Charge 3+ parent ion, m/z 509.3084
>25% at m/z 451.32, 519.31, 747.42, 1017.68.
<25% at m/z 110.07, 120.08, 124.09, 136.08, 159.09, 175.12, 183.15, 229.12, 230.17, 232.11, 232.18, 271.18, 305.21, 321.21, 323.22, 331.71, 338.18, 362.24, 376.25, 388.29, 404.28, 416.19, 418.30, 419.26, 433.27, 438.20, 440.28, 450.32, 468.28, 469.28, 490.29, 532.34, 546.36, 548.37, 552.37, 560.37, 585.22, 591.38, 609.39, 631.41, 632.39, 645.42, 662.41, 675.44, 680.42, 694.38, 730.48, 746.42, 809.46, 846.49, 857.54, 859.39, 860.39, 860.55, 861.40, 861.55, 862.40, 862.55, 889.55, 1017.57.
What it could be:
1. [+304.2071]-VDLDVAGTK[+304.2071]: 99%
Elemental formula: C55[13C]14H118N12[15N]4O21 | Mass error: +1.6 ppm | From protein: Diamine oxidase [copper-containing] (Aoc1, Q8JZQ5) | Position in protein: 518-526 | Protein's organism: Mus musculus | Observed mass: 1524.903 Da | Stretches of unproven order: none
Identified fragments: 229.12 is internal DL; 305.21 is cleaved tag; 331.71 is y4-18^2; 404.28 is b1; 451.32 is y1; 519.31 is b2; 552.37 is y2; 591.38 is y3-18; 609.39 is y3; 632.39 is b3; 662.41 is y4-18; 680.42 is y4; 747.42 is b4; 846.49 is b5

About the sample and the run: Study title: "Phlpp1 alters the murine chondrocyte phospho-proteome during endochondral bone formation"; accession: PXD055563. This one is from Mus musculus. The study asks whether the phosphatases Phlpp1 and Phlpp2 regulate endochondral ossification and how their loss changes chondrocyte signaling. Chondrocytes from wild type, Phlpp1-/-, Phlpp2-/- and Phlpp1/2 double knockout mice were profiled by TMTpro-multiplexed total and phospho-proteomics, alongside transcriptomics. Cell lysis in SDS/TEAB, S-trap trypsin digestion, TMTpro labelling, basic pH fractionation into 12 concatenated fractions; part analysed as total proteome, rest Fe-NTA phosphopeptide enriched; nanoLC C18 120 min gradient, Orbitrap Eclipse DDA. Sample conditions: material: chondrocytes; extract: total protein (unenriched); fraction: 04. The digestion used trypsin.